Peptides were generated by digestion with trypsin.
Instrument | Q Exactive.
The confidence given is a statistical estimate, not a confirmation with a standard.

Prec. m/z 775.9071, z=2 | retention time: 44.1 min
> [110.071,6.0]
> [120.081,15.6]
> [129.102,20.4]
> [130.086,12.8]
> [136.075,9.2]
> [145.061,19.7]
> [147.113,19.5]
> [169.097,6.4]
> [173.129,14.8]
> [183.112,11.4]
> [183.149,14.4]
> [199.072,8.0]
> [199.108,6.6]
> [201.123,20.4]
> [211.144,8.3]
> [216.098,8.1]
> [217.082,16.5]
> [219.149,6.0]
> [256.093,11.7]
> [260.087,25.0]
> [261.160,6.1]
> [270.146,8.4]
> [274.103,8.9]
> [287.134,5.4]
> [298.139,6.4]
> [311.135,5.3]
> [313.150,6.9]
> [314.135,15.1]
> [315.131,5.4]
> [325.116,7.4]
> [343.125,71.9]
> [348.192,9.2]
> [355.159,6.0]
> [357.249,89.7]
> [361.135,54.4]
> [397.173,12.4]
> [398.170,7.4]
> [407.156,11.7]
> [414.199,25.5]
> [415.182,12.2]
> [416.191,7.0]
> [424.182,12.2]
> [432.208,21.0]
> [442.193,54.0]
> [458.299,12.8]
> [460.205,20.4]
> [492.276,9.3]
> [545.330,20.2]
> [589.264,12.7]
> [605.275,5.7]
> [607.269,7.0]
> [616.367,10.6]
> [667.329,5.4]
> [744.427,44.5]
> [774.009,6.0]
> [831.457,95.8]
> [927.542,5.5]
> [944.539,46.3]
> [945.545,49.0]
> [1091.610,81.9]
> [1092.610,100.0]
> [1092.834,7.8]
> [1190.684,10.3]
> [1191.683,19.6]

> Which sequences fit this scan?
SGDTVFLSGAASTPIK, probability 0.99

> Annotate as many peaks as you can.
147.113: y1, 357.249: y3, 458.299: y4, 545.330: y5, 616.367: y6, 744.427: y8, 831.457: y9, 944.539: y10, 1091.610: y11, 1190.684: y12, 145.061: b2, 260.087: b3, 361.135: b4, 460.205: b5, 607.269: b6, 129.102: y1-H2O, 130.086: y1-NH3, 343.125: b4-H2O, 442.193: b5-H2O, 589.264: b6-H2O, 432.208: a5, 173.129: int(TV-CO), 183.112: int(TV-H2O), 183.149: int(PI-CO), 199.072: int(DT-H2O), 199.108: int(TP), 201.123: int(TV), 211.144: int(PI), 216.098: int(SGA), 217.082: int(DT), 256.093: int(GDT-H2O), 261.160: int(FL), 274.103: int(GDT), 287.134: int(SGAA), 348.192: int(TVF), 120.081: immonium F, 945.545: y10 13C, 1092.610: y11 13C

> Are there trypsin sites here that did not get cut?
No site was missed.

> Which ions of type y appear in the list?
y1, y3, y4, y5, y6, y8, y9, y10, y11 and y12.

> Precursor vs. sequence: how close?
The theoretical value, m/z 775.9067, yields a relative error of +0.6 ppm.